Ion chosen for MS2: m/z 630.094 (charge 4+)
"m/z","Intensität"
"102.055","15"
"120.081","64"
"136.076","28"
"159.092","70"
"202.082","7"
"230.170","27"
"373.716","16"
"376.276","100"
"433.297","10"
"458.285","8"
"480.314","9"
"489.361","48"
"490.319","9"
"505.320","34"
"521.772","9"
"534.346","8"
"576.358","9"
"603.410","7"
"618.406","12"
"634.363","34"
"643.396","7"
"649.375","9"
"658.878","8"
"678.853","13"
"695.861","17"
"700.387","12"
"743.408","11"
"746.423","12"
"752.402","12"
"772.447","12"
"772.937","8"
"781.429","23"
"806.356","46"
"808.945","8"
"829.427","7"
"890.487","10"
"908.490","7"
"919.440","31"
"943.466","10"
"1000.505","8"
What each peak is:
* 376.28 = y1 +K[TMT6plex]
* 489.36 = y2 +L
* 618.41 = y3 +E
* 458.29 = b2 +[TMT6plex]-VE
* 700.39 = b4 +NQ
* 829.43 = b5 +E
* 943.47 = b6 +N
* 102.06 = immonium E
* 230.17 = tag ion
Candidate peptides:
  [TMT6plex]-VENQENVSNLVIDDTELK[TMT6plex] - 90%
Calculated monoisotopic mass: 2516.3376 Da | Backbone bonds with an ion: 7 of 17 | Protein's organism: Rattus norvegicus | Stretches of unproven order: V1-E2, N3-Q4, V7-T15

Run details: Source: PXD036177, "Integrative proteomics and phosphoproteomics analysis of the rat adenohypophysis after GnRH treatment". Sampled organism(s): Rattus norvegicus. Experimental condition: material: adenohypophysis; multiplexed conditions: negative control and GnRH (gonadorelin) treated. Digestion: trypsin. Measured on Q Exactive HF (HCD).